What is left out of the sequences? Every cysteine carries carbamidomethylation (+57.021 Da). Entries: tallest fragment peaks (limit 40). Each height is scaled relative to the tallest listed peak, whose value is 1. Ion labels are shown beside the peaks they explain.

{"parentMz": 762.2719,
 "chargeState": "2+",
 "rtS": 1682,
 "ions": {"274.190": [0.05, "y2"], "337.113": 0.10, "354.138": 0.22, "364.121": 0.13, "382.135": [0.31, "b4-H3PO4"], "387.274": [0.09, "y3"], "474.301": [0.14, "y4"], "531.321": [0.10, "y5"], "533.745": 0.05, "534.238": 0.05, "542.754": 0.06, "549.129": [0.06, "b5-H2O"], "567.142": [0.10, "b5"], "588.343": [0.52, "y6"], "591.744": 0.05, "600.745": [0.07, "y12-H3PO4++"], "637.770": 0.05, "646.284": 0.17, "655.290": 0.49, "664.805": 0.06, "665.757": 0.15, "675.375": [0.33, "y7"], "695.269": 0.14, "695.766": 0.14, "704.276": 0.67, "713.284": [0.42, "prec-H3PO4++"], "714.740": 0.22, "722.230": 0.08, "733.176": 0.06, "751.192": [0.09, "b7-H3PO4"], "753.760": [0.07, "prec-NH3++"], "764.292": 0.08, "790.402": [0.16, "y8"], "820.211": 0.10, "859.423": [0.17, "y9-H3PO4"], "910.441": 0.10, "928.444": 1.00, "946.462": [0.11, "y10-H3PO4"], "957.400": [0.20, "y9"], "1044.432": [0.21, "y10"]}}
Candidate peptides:
#1 (pyro)-QNS(ph)SSS(ph)DSGGSIVR	weak
#2 (pyro)-QNSS(ph)SS(ph)DSGGSIVR	weak
Same sequence; the site is what is uncertain.
Protein match: Epidermal growth factor receptor kinase substrate 8 (EPS8, Q12929)
Residues: 657-670
Protein's organism: Homo sapiens
Precursor neutral mass: 1522.529 Da

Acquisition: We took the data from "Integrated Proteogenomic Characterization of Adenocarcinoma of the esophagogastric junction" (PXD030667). The sample was obtained from Homo sapiens. The peptides come from proteins digested with trypsin. The peptides were measured on autoflex.